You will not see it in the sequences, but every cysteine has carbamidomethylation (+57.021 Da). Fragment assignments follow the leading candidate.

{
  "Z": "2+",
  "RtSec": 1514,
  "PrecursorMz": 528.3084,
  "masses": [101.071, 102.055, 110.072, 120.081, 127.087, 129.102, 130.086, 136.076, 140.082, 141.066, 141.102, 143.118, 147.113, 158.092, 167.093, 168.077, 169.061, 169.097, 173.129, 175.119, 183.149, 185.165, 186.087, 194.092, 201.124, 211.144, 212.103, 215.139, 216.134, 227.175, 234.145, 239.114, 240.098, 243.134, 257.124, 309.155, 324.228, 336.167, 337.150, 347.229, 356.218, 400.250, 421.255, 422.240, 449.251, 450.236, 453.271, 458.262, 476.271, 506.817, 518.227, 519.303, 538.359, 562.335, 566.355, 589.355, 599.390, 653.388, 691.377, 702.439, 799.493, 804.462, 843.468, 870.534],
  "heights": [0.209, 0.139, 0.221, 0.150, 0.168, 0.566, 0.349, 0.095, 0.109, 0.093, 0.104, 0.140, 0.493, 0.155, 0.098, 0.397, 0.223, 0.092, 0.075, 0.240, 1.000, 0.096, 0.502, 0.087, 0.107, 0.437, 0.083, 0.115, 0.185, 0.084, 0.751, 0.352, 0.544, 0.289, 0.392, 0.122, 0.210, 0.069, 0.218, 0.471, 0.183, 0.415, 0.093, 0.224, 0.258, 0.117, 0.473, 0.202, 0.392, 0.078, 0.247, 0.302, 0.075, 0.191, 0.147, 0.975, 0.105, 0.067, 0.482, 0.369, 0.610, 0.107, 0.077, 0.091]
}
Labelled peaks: 147.11 = y1; 234.15 = y2; 347.23 = y3; 476.27 = y4; 589.36 = y5; 702.44 = y6; 799.49 = y7; 400.25 = y7^2; 870.53 = y8; 186.09 = b2; 257.12 = b3; 129.10 = y1-H2O; 130.09 = y1-NH3; 216.13 = y2-H2O; 458.26 = y4-H2O; 168.08 = b2-H2O; 169.06 = b2-NH3; 239.11 = b3-H2O; 240.10 = b3-NH3; 336.17 = b4-H2O; 337.15 = b4-NH3; 449.25 = b5-H2O; 450.24 = b5-NH3; 562.34 = b6-H2O; 691.38 = b7-H2O; 804.46 = b8-H2O; 101.07 = a1; 158.09 = a2; 519.30 = parent-H2O^2; 141.10 = int AP-CO; 169.10 = int AP; 173.13 = int LS-CO; 183.15 = int PI-CO; 201.12 = int LS; 211.14 = int PI; 215.14 = int LE-CO; 227.18 = int IL; 243.13 = int LE; 324.23 = int PIL; 356.22 = int ILE; 453.27 = int PILE; 566.36 = int PILEL; 653.39 = int PILELS; 102.06 = Imm-E
Suggested sequence: QGAPILELSK, very strong
Mods: none | Molecular formula: C47H82N12O15 | Error: -0.0 ppm | Share of listed intensity explained: 84% | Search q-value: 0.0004

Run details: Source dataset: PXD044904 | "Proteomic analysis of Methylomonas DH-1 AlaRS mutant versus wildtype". Organism of origin: Methylomonas sp. Recorded for this sample: strain: DH-1; material: cells; medium: nitrate mineral salts medium with 20% methane. Digestion enzyme: trypsin. Instrument used: Q Exactive Plus. Fragmentation used: HCD.